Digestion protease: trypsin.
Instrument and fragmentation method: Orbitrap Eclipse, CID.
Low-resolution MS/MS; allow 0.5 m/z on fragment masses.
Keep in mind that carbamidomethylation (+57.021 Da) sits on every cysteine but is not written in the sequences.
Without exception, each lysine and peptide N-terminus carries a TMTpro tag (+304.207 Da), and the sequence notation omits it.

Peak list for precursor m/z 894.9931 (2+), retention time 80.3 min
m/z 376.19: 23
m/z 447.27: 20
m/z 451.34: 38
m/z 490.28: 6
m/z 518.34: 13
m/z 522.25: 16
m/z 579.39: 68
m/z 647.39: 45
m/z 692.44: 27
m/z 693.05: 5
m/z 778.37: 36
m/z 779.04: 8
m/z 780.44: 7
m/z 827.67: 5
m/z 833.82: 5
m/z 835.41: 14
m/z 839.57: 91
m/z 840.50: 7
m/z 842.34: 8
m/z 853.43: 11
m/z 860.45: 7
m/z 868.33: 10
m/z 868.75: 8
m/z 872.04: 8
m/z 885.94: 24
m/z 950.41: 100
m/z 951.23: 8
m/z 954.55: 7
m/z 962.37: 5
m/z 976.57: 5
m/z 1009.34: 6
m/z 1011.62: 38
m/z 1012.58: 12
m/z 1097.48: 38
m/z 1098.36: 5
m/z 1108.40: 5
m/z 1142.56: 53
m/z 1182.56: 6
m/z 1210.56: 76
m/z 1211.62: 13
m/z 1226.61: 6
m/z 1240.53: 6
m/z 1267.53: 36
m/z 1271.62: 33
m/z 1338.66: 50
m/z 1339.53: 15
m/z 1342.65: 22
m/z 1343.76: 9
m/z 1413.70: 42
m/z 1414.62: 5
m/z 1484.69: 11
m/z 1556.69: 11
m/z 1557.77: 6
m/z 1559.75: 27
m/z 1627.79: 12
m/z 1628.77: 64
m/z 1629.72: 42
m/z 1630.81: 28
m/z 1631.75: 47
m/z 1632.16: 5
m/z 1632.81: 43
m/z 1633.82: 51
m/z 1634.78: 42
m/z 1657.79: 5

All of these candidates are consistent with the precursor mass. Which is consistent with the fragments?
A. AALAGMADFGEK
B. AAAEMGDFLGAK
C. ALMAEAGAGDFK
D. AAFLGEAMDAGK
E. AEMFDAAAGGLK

Option B: AAAEMGDFLGAK. Matching b and y ions: 7 for A, 22 for B, 5 for C, 8 for D and 4 for E.

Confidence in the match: confident, 99%
Peak annotations:
- 451.34: y1
- 522.25: y2
- 579.39: y3
- 692.44: y4
- 839.57: y5
- 954.55: y6
- 1011.62: y7
- 1142.56: y8
- 1271.62: y9
- 1342.65: y10
- 1413.70: y11
- 376.19: b1
- 447.27: b2
- 518.34: b3
- 647.39: b4
- 778.37: b5
- 835.41: b6
- 950.41: b7
- 1097.48: b8
- 1210.56: b9
- 1267.53: b10
- 1338.66: b11
- 490.28: a3
- 1182.56: a9
- 885.94: prec-18^2
- 840.50: y5 M+1
- 951.23: b7 M+1
- 1012.58: y7 M+1
- 1098.36: b8 M+1
- 1211.62: b9 M+1
- 1339.53: b11 M+1
- 1343.76: y10 M+1
- 1414.62: y11 M+1